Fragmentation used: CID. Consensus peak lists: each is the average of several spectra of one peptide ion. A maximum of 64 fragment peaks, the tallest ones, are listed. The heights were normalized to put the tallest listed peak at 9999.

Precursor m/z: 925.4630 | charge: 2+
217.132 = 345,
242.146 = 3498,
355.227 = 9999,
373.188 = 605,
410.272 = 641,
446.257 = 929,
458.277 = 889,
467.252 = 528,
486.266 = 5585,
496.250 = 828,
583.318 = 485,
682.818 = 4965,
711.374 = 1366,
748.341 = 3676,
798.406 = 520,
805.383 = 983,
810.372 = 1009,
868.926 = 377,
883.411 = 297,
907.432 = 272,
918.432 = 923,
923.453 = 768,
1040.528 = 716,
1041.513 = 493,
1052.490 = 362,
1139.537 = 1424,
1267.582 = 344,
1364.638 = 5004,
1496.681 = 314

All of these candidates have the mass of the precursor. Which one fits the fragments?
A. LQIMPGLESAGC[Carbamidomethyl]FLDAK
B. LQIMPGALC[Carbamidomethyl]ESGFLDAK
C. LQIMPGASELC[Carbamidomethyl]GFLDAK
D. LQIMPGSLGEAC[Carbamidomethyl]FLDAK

Answer: C
How many b and y ions does each candidate match? 12 for A, 12 for B, 16 for C and 10 for D.

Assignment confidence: 0.99
Assigned peaks: [(242.15, "b_2"), (355.23, "b_3"), (373.19, "internal-QIM"), (446.26, "y_4"), (458.28, "a_4"), (486.27, "b_4"), (583.32, "b_5"), (682.82, "y_13²⁺"), (711.37, "b_7"), (748.34, "y_14²⁺"), (798.41, "b_8"), (810.37, "y_7"), (923.45, "y_8"), (1040.53, "b_10"), (1052.49, "y_9"), (1139.54, "y_10"), (1267.58, "y_12"), (1364.64, "y_13")]